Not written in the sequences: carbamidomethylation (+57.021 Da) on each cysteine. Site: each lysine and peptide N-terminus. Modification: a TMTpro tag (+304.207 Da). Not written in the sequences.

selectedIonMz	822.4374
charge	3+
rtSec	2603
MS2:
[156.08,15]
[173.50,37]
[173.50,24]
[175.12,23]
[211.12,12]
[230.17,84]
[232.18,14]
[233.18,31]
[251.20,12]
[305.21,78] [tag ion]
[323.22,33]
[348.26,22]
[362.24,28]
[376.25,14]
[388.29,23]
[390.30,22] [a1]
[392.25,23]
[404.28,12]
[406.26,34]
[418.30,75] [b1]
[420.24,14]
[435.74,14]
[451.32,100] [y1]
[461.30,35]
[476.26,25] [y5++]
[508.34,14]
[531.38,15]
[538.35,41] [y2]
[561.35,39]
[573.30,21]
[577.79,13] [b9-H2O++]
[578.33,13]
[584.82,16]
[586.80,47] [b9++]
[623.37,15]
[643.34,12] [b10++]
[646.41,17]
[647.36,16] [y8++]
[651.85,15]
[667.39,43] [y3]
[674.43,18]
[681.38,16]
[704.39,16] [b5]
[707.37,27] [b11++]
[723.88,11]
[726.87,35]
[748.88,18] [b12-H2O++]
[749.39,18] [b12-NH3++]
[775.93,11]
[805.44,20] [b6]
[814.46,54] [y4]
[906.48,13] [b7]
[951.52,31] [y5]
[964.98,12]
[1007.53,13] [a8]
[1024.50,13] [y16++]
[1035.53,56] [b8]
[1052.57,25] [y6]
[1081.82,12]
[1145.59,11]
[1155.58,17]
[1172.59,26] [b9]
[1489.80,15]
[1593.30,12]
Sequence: IGGGDTTEHIQTHFESK
Posterior probability: 0.99
Error: +2.4 ppm; Cleavages seen: 13 of 16; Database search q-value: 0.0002; Protein match: AT-rich interaction domain 1A (Arid1a, D4A3E3); Organism: Rattus norvegicus; Residues the ladder does not order: G2-D5

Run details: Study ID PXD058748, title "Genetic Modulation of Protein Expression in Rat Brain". Taxonomy: Rattus norvegicus. The sample: material: whole brain. Proteins were cut into peptides with trypsin. Data were collected with HCD fragmentation on Orbitrap Fusion.